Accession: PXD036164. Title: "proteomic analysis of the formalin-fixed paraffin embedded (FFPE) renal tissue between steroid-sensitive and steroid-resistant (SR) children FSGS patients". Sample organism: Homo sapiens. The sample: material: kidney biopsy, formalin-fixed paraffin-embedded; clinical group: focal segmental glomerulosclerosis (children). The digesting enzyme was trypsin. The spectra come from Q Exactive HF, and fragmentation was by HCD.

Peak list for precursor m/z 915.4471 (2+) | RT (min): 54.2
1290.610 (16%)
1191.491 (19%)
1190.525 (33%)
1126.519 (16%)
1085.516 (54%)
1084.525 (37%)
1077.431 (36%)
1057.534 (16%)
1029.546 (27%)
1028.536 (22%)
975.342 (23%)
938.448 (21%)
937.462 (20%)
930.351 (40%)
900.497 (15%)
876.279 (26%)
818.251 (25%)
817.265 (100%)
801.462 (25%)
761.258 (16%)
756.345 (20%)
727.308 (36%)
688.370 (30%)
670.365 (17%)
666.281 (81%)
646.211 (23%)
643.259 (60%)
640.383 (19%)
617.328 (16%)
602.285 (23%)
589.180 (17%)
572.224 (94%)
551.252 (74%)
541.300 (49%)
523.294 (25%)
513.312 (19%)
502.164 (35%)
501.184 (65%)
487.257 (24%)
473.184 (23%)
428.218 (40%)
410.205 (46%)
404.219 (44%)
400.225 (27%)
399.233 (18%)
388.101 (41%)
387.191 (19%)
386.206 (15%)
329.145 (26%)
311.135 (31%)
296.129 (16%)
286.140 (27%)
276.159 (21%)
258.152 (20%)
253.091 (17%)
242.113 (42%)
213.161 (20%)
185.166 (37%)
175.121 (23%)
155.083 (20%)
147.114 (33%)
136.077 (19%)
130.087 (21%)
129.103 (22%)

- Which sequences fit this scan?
  VLPGSSVLFLC[Trioxidation]DM[Oxidation]QEK - probable, 90%

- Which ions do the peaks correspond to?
  817.27 [y6], 666.28 [y5], 551.25 [y4], 541.30 [b6], 404.22 [y3], 242.11 [internal PGS], 428.22 [internal PGSSV], 930.35 [y7], 185.17 [a2], 1077.43 [y8], 1190.53 [y9], 147.11 [y1], 329.15 [internal PGSS], 523.29 [b6-H2O], 487.26 [y4-CH4SO], 602.29 [y5-CH4SO], 129.10 [y1-H2O], 276.16 [y2], 130.09 [y1-NH3], 213.16 [b2], 640.38 [b7], 387.19 [y3-NH3], 1126.52 [y9-CH4SO], 386.21 [y3-H2O]

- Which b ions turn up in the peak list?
  b2, b6 and b7.

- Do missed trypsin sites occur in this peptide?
  No site was missed.